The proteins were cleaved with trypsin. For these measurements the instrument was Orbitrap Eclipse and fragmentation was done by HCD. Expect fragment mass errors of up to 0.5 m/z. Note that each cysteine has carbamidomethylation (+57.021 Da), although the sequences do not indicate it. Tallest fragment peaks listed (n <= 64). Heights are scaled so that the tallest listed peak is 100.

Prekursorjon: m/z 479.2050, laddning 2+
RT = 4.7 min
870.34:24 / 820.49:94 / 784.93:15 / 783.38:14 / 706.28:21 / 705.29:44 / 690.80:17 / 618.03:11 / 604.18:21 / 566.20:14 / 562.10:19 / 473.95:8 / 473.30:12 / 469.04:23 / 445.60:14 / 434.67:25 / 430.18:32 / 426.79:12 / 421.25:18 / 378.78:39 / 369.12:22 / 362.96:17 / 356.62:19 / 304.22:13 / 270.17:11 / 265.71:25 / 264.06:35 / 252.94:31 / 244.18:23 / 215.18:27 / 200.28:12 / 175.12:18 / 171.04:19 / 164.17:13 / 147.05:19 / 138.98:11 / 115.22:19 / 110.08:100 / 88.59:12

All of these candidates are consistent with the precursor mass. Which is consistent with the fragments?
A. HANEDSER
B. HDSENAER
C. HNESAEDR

The answer is B.

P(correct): 0.99
Fragment matches:
820.49,y7+
705.29,y6+
252.94,b2+
469.04,b4+
706.28,y6+ 13C
175.12,y1+
783.38,b7+
566.20,b5-NH3+
304.22,y2+
618.03,y5+